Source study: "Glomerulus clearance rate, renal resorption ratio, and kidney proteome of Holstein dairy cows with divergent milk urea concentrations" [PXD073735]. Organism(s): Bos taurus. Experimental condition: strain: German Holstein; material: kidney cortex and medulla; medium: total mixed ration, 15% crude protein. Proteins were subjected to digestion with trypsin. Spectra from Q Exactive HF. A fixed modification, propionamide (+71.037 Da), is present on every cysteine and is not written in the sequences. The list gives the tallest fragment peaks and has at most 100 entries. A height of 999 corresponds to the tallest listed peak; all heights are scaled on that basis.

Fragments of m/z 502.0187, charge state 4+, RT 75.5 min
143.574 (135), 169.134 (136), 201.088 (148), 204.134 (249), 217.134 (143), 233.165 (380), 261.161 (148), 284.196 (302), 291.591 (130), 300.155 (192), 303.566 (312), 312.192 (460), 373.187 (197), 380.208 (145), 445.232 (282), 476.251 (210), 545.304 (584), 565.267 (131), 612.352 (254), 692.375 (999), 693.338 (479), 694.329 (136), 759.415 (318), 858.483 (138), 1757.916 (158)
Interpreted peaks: 204.134 (y2), 233.165 (a2), 261.161 (b2), 300.155 (int. VAE), 373.187 (int. QPF), 380.208 (y7^2), 476.251 (b4), 612.352 (y6), 759.415 (y7), 858.483 (y8)
Sequence: FLSQPFQVAEVFTGHLGK, fairly high, 90%
PTMs: none
Formula: C95H141N23O25
Calculated mass: 2004.0469 Da
Error: -0.6 ppm
Share of listed intensity explained: 33%
Backbone bonds with an ion: 6 of 17
Precursor neutral mass: 2004.046 Da